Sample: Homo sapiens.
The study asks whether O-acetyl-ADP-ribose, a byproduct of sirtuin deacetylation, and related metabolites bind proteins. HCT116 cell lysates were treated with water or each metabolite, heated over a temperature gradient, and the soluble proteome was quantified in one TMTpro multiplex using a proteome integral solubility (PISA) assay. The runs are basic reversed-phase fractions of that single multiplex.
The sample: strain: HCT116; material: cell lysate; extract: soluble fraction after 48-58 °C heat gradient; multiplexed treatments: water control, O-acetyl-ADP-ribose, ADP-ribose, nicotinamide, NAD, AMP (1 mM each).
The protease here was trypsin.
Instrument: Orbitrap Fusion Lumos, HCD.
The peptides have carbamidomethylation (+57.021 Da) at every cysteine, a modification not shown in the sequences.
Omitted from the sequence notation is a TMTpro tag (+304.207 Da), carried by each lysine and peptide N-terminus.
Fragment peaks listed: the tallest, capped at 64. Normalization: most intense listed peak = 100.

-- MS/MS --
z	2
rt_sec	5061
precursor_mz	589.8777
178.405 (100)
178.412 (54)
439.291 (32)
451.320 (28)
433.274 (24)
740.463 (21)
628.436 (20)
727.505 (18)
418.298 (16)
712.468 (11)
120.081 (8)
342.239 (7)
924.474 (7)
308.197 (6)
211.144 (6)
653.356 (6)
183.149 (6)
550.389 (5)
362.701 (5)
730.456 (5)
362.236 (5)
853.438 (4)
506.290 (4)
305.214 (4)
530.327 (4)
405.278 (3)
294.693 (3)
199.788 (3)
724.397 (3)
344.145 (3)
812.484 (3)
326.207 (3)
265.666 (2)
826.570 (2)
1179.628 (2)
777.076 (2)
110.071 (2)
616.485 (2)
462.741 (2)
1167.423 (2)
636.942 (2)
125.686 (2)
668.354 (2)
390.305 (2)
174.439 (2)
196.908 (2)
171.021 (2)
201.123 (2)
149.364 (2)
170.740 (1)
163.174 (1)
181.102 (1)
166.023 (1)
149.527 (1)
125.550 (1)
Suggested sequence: GAPPLPPIL [confident]
Modified residues: only the fixed ones | Formula: C51[13C]7H96N10[15N]2O13 | Monoisotopic mass: 1177.7395 Da | Mass error: +1.1 ppm | Matched intensity: 25% | Bond coverage: 5 of 8 | Source protein: WAS/WASL-interacting protein family member 2 (WIPF2, Q8TF74) | Position in protein: 431-439 | Organism: Homo sapiens | Cleavage: one end was not made by the enzyme
Assignments: {"305.21": "tag ion", "308.20": "int. PPL", "342.24": "y3", "362.24": "b1", "405.28": "a2", "433.27": "b2", "439.29": "y4", "530.33": "b3", "712.47": "a5", "740.46": "b5"}